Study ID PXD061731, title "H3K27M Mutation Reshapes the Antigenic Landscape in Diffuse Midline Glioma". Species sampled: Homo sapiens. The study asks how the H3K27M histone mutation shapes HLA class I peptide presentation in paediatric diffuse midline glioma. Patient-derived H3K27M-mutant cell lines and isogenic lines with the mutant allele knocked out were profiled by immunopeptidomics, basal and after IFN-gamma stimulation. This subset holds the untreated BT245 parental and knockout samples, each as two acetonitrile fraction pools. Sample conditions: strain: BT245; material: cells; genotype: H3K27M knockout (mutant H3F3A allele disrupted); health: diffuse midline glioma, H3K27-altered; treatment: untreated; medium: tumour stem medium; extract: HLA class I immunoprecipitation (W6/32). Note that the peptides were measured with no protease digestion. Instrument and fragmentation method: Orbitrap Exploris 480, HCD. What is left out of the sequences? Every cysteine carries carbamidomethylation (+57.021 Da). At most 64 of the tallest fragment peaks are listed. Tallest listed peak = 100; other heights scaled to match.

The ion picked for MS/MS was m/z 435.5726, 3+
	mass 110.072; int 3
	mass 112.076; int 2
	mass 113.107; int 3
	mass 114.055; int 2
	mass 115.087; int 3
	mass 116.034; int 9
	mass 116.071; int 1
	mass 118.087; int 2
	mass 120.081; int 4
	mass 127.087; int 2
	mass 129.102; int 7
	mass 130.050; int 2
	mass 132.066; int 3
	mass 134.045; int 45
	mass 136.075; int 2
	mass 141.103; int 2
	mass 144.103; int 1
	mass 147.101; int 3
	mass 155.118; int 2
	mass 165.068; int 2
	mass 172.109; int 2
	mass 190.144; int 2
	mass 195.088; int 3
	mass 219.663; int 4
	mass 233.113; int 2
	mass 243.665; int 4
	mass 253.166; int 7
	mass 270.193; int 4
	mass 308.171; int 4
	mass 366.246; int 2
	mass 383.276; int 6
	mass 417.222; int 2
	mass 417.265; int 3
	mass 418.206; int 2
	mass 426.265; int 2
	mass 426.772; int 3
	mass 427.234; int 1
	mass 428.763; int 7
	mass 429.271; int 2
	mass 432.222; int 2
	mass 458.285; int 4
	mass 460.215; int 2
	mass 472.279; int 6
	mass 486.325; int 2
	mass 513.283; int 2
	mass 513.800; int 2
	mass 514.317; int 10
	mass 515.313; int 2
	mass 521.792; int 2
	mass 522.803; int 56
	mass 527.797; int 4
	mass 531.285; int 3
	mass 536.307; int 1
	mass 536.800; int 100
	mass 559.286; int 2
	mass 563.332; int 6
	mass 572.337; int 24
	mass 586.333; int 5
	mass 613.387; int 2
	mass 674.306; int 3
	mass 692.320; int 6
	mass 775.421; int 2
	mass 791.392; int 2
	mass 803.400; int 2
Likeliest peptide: IRIMVSRSEVD
Assignment confidence: very strong
Chemical formula: C54H97N17O18S
Theoretical neutral mass: 1303.6918 Da
Error: +3.2 ppm
Intensity explained: 54%
Cleavages seen: 8 of 10
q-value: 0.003
Labelled peaks: 116.034: y1-H2O, 127.087: b2-NH3++, 134.045: y1, 233.113: y2, 253.166: b2-NH3, 270.193: b2, 366.246: b3-NH3, 383.276: b3, 428.763: b7++, 460.215: int(SRSE), 472.279: b8++, 486.325: a4, 514.317: b4, 527.797: b9-H2O++, 536.800: b9++, 586.333: b10++, 613.387: b5, 674.306: y6-H2O, 692.320: y6, 791.392: y7